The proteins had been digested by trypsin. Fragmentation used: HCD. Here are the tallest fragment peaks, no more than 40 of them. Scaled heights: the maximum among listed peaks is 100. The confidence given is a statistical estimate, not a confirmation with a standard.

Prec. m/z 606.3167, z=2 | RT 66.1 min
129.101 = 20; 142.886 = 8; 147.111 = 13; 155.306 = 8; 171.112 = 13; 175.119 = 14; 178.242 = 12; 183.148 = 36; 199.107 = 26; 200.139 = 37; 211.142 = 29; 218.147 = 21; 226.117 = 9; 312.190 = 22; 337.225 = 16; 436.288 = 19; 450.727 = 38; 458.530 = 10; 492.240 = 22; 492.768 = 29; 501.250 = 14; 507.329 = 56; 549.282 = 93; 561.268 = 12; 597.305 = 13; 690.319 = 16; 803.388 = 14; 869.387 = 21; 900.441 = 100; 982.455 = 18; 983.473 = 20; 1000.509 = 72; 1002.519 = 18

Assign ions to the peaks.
[(900.441, "y8"), (450.727, "y8^2"), (200.139, "y2-H2O"), (183.148, "a2"), (211.142, "b2"), (199.107, "internal PT"), (492.240, "y9-H2O^2"), (312.190, "b3"), (218.147, "y2"), (129.101, "y1-H2O"), (983.473, "y9-H2O"), (690.319, "y6"), (803.388, "y7"), (501.250, "y9^2"), (171.112, "internal PT-CO"), (597.305, "p-H2O^2"), (147.111, "y1"), (561.268, "y5")]

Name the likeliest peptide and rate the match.
LPTPLENNDAK
Confidence: 99%